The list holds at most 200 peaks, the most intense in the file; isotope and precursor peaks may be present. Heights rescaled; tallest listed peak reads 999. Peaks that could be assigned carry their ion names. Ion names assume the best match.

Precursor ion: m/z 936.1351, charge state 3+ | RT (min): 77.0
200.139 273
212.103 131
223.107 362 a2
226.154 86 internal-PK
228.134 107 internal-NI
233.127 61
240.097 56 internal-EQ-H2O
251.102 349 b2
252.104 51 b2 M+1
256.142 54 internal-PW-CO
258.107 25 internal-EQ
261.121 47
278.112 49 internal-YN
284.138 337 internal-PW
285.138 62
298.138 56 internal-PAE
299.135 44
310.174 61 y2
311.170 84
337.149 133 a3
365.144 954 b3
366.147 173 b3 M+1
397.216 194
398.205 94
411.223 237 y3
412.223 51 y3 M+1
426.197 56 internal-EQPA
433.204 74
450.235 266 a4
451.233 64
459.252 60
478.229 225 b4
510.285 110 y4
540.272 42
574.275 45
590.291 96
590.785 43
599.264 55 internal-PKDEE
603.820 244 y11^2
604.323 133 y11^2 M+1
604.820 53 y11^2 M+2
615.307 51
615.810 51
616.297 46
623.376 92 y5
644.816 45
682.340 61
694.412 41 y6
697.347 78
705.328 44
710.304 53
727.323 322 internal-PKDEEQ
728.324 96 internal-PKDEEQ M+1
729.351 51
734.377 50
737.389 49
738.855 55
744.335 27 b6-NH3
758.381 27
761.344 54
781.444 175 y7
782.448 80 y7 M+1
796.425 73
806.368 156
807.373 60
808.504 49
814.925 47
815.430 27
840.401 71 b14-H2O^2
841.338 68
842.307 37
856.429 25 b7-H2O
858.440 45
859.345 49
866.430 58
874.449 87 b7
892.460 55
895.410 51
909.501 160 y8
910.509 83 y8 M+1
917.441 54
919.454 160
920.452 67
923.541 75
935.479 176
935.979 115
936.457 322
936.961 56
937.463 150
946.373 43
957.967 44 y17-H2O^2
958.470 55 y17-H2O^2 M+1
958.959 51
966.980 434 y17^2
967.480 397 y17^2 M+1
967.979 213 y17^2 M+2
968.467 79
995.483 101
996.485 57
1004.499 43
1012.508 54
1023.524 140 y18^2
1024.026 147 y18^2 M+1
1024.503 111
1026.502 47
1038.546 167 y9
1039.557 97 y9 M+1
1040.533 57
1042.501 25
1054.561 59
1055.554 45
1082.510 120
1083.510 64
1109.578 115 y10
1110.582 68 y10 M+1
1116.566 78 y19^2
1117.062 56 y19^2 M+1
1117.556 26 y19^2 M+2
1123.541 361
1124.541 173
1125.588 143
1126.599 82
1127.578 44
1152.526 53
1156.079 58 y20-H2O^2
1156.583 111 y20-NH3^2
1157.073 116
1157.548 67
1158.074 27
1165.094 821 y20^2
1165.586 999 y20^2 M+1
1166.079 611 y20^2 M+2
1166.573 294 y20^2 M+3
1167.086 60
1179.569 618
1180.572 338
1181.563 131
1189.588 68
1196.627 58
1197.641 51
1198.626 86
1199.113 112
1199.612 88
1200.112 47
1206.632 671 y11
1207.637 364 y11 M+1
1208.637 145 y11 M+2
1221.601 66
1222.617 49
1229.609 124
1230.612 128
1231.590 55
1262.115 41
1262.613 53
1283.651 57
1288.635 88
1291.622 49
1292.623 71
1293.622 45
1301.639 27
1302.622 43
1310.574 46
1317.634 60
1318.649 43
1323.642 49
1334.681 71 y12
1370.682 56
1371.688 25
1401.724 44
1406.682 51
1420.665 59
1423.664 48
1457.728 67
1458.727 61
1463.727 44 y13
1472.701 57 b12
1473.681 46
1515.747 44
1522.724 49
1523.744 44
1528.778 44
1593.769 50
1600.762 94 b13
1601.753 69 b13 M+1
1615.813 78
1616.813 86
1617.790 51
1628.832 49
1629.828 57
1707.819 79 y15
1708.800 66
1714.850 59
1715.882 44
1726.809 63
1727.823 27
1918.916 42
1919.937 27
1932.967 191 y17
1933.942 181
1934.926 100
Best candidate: SYNIPWLPKDEEQPAEQSALVTYK, 99%
Mods: none; Molecular formula: C128H192N30O41; Share of listed intensity explained: 54%; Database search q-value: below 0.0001; Order taken from the database: S1-Y2, P8-K9, D10-E11, Y23-K24
Apparently also in the isolation window: AKIELSSSQQTDINLPYLTMDASGPK, charge 3, m/z 936.48; its peaks: b2 200.139, y5 459.252, y8 806.368, y9 919.454, y10 1082.510, y11 1179.569, b12 1288.635, b13 1401.724

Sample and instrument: The sample was obtained from Nasonia vitripennis. Peptides were generated by digestion with trypsin. Mass spectrometer used: Q Exactive HF.